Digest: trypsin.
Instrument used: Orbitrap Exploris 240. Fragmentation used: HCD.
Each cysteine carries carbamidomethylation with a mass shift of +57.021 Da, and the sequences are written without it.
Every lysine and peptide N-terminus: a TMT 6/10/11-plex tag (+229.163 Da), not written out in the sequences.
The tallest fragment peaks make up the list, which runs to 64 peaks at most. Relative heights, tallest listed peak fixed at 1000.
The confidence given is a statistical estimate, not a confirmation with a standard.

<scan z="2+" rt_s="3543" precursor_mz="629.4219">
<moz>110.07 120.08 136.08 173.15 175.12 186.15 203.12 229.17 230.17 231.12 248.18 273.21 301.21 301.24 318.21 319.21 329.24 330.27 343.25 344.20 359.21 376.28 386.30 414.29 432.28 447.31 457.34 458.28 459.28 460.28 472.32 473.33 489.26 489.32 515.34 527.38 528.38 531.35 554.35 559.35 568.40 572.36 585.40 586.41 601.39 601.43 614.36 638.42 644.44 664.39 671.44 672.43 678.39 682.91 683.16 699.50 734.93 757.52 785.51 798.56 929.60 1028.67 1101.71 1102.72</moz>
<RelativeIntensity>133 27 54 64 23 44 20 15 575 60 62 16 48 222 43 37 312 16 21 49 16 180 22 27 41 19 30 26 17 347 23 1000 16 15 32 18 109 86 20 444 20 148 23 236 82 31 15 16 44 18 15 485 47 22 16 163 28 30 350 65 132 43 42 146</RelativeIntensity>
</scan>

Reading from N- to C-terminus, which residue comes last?
Residue: lysine (K).

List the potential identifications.
#1 VMVILPK (confidence 0.99)

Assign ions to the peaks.
203.12: int(MV-CO)
230.17: tag ion
231.12: int(MV)
301.24: a1
329.24: b1
344.20: int(MVI)
376.28: y1
432.28: a2
460.28: b2
473.33: y2
531.35: a3
559.35: b3
568.40: y3-H2O
586.41: y3
644.44: a4
672.43: b4
699.50: y4
757.52: a5
785.51: b5
798.56: y5
929.60: y6

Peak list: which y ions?
y1, y2, y3, y4, y5 and y6.

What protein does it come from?
Acyl-coenzyme A synthetase ACSM3, mitochondrial (Acsm3, Q3UNX5), residues 117 to 123.

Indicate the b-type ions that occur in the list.
b1, b2, b3, b4 and b5.

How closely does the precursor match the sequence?
We calculate m/z 629.4221, so the error is -0.3 ppm.